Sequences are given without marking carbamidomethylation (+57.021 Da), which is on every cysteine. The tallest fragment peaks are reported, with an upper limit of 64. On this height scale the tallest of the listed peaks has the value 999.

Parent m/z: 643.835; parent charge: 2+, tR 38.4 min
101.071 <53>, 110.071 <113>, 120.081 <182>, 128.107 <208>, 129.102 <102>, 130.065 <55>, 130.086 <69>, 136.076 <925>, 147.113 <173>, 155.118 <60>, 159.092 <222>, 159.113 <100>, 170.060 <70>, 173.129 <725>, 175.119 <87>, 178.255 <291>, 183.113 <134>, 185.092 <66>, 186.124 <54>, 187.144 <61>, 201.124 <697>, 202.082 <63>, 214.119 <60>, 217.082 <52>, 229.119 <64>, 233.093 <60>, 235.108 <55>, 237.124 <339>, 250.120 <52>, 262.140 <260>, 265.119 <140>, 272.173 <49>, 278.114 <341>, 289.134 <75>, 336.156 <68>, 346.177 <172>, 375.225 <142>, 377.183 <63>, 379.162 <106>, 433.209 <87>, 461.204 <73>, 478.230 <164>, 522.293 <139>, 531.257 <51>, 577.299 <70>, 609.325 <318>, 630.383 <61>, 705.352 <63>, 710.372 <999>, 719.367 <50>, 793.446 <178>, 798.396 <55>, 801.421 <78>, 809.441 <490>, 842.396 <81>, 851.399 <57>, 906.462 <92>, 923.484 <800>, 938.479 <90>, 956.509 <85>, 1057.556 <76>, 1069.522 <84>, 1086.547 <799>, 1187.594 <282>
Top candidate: VTYNVTSFIDK
Confidence: secure, 99%
Mods: none; Formula: C59H91N13O19; Explained intensity: 77%; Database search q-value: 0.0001; From protein: Unconventional myosin-Ia (MYO1A, Q9UBC5); Organism: Homo sapiens; Measured neutral mass: 1285.655 Da
Peak annotations:
y6 710.37
imm. Y 136.08
y8 923.48
y9 1086.55
a2 173.13
b2 201.12
y7 809.44
int. YN 278.11
int. TY-CO 237.12
y5 609.33
y10 1187.59
y2 262.14
imm. F 120.08
y1 147.11
b3-H2O 346.18
b4 478.23
y3 375.23
int. TY 265.12
y4 522.29
b2-H2O 183.11
int. TYN 379.16
y1-H2O 129.10
y8-NH3 906.46
y9-NH3 1069.52
b4-NH3 461.20
b5 577.30
y1-NH3 130.09
int. TSF 336.16
int. ID 229.12
int. YNV 377.18
int. NV 214.12
int. SF 235.11
int. NV-CO 186.12
int. YN-CO 250.12

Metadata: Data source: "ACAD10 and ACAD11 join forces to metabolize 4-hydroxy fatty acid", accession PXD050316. The specimen is from Homo sapiens. Recorded for this sample: material: cell lysate affinity pull-down; extract: anti-HA pull-down. Enzyme used for proteolysis: trypsin. Instrument: Orbitrap Fusion Lumos; fragmentation: HCD.